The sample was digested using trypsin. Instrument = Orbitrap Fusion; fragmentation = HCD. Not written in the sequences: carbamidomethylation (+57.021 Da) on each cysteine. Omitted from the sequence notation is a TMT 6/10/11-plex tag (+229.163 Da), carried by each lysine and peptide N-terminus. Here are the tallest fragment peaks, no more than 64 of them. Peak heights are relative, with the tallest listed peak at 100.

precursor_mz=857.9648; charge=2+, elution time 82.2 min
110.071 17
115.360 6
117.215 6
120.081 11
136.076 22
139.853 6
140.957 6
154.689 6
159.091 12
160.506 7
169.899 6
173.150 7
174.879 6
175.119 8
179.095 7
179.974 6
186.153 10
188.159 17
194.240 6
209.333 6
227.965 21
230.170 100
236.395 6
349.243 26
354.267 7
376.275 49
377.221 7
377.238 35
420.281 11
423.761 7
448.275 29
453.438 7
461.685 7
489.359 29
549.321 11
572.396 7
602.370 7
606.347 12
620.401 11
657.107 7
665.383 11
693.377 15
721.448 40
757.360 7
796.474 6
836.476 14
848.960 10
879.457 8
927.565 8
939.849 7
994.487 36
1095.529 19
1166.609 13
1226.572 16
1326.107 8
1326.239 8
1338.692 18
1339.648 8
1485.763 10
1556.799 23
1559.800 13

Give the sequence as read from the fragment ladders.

The 2+ precursor at m/z 857.9648 corresponds to a neutral mass of 1713.915 Da.

The y series goes from the C-terminus, and its starting value is water plus a proton (19.018):
y1 376.275: +357.257 = K(+229.16)
y2 489.359: +113.084 = L/I
y3 620.401: +131.042 = M
y4 721.448: +101.047 = T
y5 836.476: +115.028 = D
y(n) 1166.609: +330.133 = a gap of unknown composition
y(n) 1338.692: +172.083 = a gap consistent with A + T
Subtracting the last y ion from MH+: 376.23 = F with the terminal +229.16

The b series goes from the N-terminus, and its starting value is a proton (1.007):
b1 377.238: +376.231 = F with the terminal +229.16
b2 448.275: +71.037 = A
b3 549.321: +101.046 = T
b4 606.347: +57.026 = G
b5 693.377: +87.030 = S
b6 879.457: +186.080 = W
b7 994.487: +115.030 = D
b8 1095.529: +101.042 = T
b9 1226.572: +131.043 = M
b10 1339.648: +113.076 = L/I
Taking water and the last b ion from MH+ leaves 357.26 = K(+229.16)

The peptide that matches is FATGSWDTMLK, with a calculated mass of 1713.917 Da. The masses do not tell L from I, so that choice is not read from the ladders.

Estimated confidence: 0.99
Assignments: 230.170 -> intact tag, 376.275 -> y1, 721.448 -> y4, 994.487 -> b7, 377.238 -> b1, 448.275 -> b2, 489.359 -> y2, 349.243 -> a1, 1095.529 -> b8, 1338.692 -> y10, 1226.572 -> b9, 693.377 -> b5, 836.476 -> y5, 1166.609 -> y8, 606.347 -> b4, 159.091 -> immonium W, 620.401 -> y3, 549.321 -> b3, 420.281 -> a2, 120.081 -> immonium F, 665.383 -> a5, 848.960 -> precursor-18^2+, 1339.648 -> b10, 879.457 -> b6